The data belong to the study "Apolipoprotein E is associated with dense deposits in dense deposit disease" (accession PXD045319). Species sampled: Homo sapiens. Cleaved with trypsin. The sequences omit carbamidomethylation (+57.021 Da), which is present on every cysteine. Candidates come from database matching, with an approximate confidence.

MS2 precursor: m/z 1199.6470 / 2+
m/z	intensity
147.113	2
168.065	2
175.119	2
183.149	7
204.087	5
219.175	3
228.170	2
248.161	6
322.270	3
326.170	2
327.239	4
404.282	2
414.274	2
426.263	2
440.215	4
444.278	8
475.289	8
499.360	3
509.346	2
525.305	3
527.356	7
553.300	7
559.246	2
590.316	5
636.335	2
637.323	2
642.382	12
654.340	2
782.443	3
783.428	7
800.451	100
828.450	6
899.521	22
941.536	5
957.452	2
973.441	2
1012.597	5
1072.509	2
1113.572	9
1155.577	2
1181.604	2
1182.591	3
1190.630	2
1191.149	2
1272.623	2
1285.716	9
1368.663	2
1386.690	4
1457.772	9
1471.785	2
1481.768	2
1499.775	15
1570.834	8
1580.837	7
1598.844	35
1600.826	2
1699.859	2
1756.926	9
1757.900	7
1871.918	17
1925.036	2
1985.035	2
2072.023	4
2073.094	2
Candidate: KVVSLN[+0.9840]GELGDSWIVPLDNLTK
Match confidence: 0.99
Could also be: n/a
Elemental formula: C108H176N26O35 | Calculated mass: 2397.2791 Da | Precursor mass error: +0.1 ppm | Explained intensity: 83% | Bond coverage: 15 of 21 | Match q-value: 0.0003 | From protein: Podocalyxin (PODXL, O00592) | Location: 526-547 | Protein's organism: Homo sapiens | Observed mass: 2397.279 Da | Residues whose order the peaks leave open: K1-V2, G7-E8, G10-D11, S12-W13, P16-L17, N19-L20
Peak assignments: [(147.113, "y1"), (228.170, "b2"), (248.161, "y2"), (326.170, "int. PLD"), (327.239, "b3"), (414.274, "b4"), (440.215, "int. PLDN"), (475.289, "y4"), (499.360, "a5"), (509.346, "b5-H2O"), (527.356, "b5"), (553.300, "int. PLDNL"), (590.316, "y5"), (642.382, "b6"), (782.443, "y7-H2O"), (783.428, "y7-NH3"), (800.451, "y7"), (828.450, "b8"), (899.521, "y8"), (941.536, "b9"), (1012.597, "y9"), (1113.572, "b11"), (1182.591, "b12-H2O"), (1190.630, "precursor-H2O^2+"), (1191.149, "precursor-NH3^2+"), (1285.716, "y11"), (1368.663, "b13-H2O"), (1386.690, "b13"), (1457.772, "y13"), (1471.785, "a14"), (1481.768, "b14-H2O"), (1499.775, "b14"), (1570.834, "y14"), (1580.837, "b15-H2O"), (1598.844, "b15"), (1756.926, "y16"), (1871.918, "y17"), (1985.035, "y18")]